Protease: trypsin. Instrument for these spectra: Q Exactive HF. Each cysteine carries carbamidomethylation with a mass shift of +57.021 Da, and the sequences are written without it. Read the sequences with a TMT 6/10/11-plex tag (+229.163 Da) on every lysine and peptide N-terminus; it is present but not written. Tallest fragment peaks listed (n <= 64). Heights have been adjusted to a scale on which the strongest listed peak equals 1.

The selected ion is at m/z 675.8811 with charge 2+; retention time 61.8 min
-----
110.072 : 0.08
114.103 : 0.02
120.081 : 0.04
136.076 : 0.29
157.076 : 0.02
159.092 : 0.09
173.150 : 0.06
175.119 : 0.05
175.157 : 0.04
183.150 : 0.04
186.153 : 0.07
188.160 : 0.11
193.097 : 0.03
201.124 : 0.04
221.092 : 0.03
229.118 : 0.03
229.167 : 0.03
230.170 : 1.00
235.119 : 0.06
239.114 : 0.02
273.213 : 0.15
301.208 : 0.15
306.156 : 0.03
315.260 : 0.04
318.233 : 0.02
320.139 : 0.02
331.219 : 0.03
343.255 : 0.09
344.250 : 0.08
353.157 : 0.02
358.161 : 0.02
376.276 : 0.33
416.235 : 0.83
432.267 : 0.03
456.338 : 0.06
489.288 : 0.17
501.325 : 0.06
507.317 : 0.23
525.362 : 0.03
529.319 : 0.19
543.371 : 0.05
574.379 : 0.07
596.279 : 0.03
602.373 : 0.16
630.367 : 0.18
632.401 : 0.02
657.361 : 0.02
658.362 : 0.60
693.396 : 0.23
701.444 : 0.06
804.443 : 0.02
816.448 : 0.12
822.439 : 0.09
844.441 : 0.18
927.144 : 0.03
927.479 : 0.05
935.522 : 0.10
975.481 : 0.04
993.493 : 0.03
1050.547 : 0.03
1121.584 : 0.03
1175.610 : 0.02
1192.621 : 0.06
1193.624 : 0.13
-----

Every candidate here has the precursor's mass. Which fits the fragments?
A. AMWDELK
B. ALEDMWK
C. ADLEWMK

C = ADLEWMK. How many b and y ions match? 4 for A, 6 for B and 12 for C.

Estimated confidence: almost certain
Annotation:
159.092  immonium W
201.124  internal-DL-CO
229.118  internal-DL
230.170  whole tag
273.213  a1
301.208  b1
358.161  internal-DLE
376.276  y1
416.235  b2
501.325  a3
507.317  y2
529.319  b3
630.367  a4
658.362  b4
693.396  y3
816.448  a5
822.439  y4
844.441  b5
935.522  y5
975.481  b6
1050.547  y6